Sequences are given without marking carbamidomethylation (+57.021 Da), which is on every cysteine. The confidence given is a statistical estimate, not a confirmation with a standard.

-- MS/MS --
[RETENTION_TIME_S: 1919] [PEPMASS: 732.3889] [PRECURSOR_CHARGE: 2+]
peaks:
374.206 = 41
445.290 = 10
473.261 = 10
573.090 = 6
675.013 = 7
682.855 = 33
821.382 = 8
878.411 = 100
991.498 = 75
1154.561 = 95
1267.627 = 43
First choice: VPLYIGSTEEVEK (0.99)
Modifications: none
Theoretical neutral mass: 1462.7555 Da
Bonds covered: 6 of 12
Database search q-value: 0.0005
Observed mass: 1462.763 Da
Residues the ladder does not order: S7-K13
Peak labels:
374.206,PLY internal
682.855,y(12)++
821.382,y(7)
878.411,y(8)
991.498,y(9)
1154.561,y(10)
1267.627,y(11)

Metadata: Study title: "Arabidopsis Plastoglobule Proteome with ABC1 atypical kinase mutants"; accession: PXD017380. Sample species: Arabidopsis thaliana. Sample conditions: strain: Col-0; time: 2.5 weeks growth; medium: soil, 16 hour photoperiod. Digestion of the proteins employed trypsin. Acquisition was done on Q Exactive.